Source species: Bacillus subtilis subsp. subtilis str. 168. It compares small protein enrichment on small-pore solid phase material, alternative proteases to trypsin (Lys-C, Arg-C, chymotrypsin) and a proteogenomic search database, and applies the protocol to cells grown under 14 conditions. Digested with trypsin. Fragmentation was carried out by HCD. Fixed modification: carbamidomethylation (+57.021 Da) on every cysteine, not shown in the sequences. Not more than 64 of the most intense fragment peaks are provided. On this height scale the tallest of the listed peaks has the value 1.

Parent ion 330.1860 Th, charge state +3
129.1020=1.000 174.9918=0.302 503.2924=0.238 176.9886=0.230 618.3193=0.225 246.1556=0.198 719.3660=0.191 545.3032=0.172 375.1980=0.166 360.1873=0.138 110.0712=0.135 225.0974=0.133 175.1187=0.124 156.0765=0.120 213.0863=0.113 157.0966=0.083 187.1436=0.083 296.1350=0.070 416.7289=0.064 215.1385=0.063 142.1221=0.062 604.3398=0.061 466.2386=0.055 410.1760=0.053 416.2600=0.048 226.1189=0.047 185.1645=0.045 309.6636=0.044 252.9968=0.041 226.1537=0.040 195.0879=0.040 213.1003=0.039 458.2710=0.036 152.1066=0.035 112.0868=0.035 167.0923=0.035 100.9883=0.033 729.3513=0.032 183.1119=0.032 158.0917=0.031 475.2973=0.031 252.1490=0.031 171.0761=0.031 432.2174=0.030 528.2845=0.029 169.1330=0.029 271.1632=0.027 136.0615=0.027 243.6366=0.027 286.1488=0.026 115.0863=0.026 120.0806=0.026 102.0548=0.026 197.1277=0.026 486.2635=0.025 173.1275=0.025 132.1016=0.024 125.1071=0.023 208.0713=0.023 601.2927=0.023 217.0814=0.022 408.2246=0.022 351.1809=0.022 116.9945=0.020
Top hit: GVLTDKEAR (prob. 0.99)
PTMs: none; Elemental formula: C41H73N13O15; Monoisotopic mass: 987.5349 Da; Mass error: +1.3 ppm; Bond coverage: 7 of 8; From protein: Small ribosomal subunit protein uS8 (rpsH, P12879); Species: Bacillus subtilis
Assignments:
129.1020=1.000[a(2)] 174.9918=0.302[?] 503.2924=0.238[y(4)] 176.9886=0.230[?] 618.3193=0.225[y(5)] 246.1556=0.198[y(2)] 719.3660=0.191[y(6)] 545.3032=0.172[?] 375.1980=0.166[y(3)] 360.1873=0.138[y(6)++] 110.0712=0.135[?] 225.0974=0.133[?] 175.1187=0.124[y(1)] 156.0765=0.120[?] 213.0863=0.113[?] 157.0966=0.083[b(2)] 187.1436=0.083[internal-LT-CO] 296.1350=0.070[?] 416.7289=0.064[y(7)++] 215.1385=0.063[internal-LT] 142.1221=0.062[?] 604.3398=0.061[?] 466.2386=0.055[?] 410.1760=0.053[?] 416.2600=0.048[?] 226.1189=0.047[?] 185.1645=0.045[?] 309.6636=0.044[y(5)++] 252.9968=0.041[?] 226.1537=0.040[?] 195.0879=0.040[?] 213.1003=0.039[?] 458.2710=0.036[?] 152.1066=0.035[?] 112.0868=0.035[Imm-R-NH3] 167.0923=0.035[?] 100.9883=0.033[?] 729.3513=0.032[?] 183.1119=0.032[?] 158.0917=0.031[y(1)-NH3] 475.2973=0.031[?] 252.1490=0.031[y(4)++] 171.0761=0.031[?] 432.2174=0.030[?] 528.2845=0.029[?] 169.1330=0.029[?] 271.1632=0.027[?] 136.0615=0.027[?] 243.6366=0.027[y(4)-NH3++] 286.1488=0.026[?] 115.0863=0.026[?] 120.0806=0.026[?] 102.0548=0.026[Imm-E] 197.1277=0.026[internal-LT-H2O] 486.2635=0.025[?] 173.1275=0.025[?] 132.1016=0.024[?] 125.1071=0.023[?] 208.0713=0.023[?] 601.2927=0.023[y(5)-NH3] 217.0814=0.022[internal-TD] 408.2246=0.022[?] 351.1809=0.022[y(6)-H2O++] 116.9945=0.020[?]